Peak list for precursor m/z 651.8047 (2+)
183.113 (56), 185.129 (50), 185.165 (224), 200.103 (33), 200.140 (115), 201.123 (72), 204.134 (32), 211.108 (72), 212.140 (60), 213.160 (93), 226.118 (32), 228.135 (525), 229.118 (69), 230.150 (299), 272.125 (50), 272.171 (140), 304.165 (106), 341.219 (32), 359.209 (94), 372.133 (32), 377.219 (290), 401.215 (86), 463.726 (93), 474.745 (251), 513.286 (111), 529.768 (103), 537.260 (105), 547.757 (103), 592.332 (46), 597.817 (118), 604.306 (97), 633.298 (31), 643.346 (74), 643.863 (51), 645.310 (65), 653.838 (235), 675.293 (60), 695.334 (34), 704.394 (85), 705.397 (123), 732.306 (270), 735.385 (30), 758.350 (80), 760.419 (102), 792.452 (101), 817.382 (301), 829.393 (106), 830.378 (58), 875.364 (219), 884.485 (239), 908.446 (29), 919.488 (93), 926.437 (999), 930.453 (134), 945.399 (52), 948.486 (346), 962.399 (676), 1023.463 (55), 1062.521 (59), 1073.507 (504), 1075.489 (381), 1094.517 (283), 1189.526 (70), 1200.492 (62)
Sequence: INISE[+14.0157]GNC[+57.0215]PER
Assignment confidence: 0.90
PTMs: methylation on E5 and carbamidomethylation on C8 | Calculated mass: 1301.6034 Da | Bonds covered: 8 of 10 | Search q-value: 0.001 | Order taken from the database: N7-C8, E10-R11
Fragment ions:
183.113 56 none
185.129 50 none
185.165 224 none
200.103 33 none
200.140 115 a2
201.123 72 none
204.134 32 none
211.108 72 b2-17
212.140 60 none
213.160 93 none
226.118 32 none
228.135 525 b2
229.118 69 none
230.150 299 none
272.125 50 none
272.171 140 none
304.165 106 y2
341.219 32 b3
359.209 94 none
372.133 32 int NC[+57.0215]P
377.219 290 none
401.215 86 y3
463.726 93 none
474.745 251 none
513.286 111 none
529.768 103 none
537.260 105 none
547.757 103 none
592.332 46 none
597.817 118 none
604.306 97 none
633.298 31 none
643.346 74 none
643.863 51 none
645.310 65 none
653.838 235 none
675.293 60 y5
695.334 34 none
704.394 85 none
705.397 123 none
732.306 270 y6
735.385 30 none
758.350 80 none
760.419 102 none
792.452 101 none
817.382 301 none
829.393 106 none
830.378 58 none
875.364 219 y7
884.485 239 none
908.446 29 none
919.488 93 none
926.437 999 none
930.453 134 none
945.399 52 none
948.486 346 none
962.399 676 y8
1023.463 55 none
1062.521 59 none
1073.507 504 none
1075.489 381 y9
1094.517 283 none
1189.526 70 y10
1200.492 62 none

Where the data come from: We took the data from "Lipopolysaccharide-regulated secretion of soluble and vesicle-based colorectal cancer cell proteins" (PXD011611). Taxonomy: Homo sapiens. The sample: health: colorectal cancer. Protein cleavage by trypsin. The measurements used Q Exactive as the mass spectrometer and HCD for fragmentation.